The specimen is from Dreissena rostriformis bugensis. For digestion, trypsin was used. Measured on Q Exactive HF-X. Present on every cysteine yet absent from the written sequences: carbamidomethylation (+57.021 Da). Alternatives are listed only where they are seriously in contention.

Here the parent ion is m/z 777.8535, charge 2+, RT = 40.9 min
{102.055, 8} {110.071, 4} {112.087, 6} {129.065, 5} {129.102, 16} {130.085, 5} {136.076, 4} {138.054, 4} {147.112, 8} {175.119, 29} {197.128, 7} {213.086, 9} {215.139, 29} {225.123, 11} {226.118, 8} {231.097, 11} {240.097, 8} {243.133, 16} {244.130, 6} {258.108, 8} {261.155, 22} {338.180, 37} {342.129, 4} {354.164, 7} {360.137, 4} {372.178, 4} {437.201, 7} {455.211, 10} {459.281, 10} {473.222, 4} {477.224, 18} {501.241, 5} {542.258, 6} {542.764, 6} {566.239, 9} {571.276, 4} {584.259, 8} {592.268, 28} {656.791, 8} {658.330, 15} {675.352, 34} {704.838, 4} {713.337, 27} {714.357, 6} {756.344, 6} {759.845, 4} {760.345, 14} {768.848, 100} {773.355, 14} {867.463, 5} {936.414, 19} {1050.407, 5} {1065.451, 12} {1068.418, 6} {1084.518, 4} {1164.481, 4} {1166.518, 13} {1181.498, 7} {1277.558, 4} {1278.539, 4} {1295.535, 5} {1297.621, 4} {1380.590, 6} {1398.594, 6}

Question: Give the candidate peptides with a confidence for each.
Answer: ELETEYDSEQRR 0.99

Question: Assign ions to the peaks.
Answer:
102.055 → a1
112.087 → imm. R-NH3
136.076 → imm. Y
175.119 → y1
213.086 → int ET-H2O
215.139 → a2
225.123 → b2-H2O
231.097 → int ET
240.097 → int EQ-H2O
243.133 → b2
258.108 → int EQ
342.129 → int ETE-H2O
354.164 → b3-H2O
360.137 → int ETE
372.178 → b3
455.211 → b4-H2O
459.281 → y3
473.222 → b4
477.224 → y7++
501.241 → int SEQR
584.259 → b5-H2O
592.268 → y9++
656.791 → y10++
658.330 → y5-NH3
675.352 → y5
713.337 → y11++
768.848 → precursor-H2O++
773.355 → y6-NH3
936.414 → y7-NH3
1065.451 → y8-NH3
1166.518 → y9-NH3
1295.535 → y10-NH3
1380.590 → b11

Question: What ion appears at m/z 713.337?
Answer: The signal at m/z 713.337 is annotated y11++: the last 11 residues (LETEYDSEQRR), charge 2+.

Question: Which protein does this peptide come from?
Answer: Myosin tail domain-containing protein (DPMN_036197, A0A9D4MAI0, Dreissena polymorpha), residues 1025 to 1036; the same sequence is also encoded elsewhere (other genes: 1).